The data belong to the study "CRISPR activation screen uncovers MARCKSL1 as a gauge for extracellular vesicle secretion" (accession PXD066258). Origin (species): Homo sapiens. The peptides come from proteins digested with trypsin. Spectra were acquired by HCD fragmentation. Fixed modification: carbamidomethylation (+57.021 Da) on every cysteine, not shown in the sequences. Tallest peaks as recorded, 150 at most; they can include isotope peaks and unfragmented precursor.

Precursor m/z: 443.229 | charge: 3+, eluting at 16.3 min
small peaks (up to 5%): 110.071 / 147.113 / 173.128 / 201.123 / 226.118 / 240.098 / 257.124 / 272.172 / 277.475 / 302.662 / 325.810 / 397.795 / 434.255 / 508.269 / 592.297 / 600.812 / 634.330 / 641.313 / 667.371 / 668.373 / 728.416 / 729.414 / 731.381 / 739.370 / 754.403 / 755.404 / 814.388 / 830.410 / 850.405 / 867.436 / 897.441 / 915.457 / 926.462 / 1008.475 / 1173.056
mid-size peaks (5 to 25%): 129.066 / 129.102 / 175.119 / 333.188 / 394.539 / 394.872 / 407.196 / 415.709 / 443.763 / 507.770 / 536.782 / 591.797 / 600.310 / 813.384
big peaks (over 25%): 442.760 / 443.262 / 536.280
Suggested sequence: GAQGALPERDASR, probability 99%
Modifications: none | Calculated monoisotopic mass: 1326.6640 Da | Intensity explained: 40% | Precursor neutral mass: 1326.665 Da
Peak labels:
175.119 → y1
333.188 → y3
302.662 → y5(2+)
830.410 → y7
415.709 → y7(2+)
507.770 → y9(2+)
536.280 → y10(2+)
600.310 → y11(2+)
129.066 → b2
257.124 → b3
813.384 → y7-NH3
407.196 → y7-NH3(2+)
926.462 → y8-NH3
591.797 → y11-NH3(2+)
240.098 → b3-NH3
508.269 → y9(2+) iso1
536.782 → y10(2+) iso1
592.297 → y11-NH3(2+) iso1
600.812 → y11(2+) iso1
814.388 → y7-NH3 iso1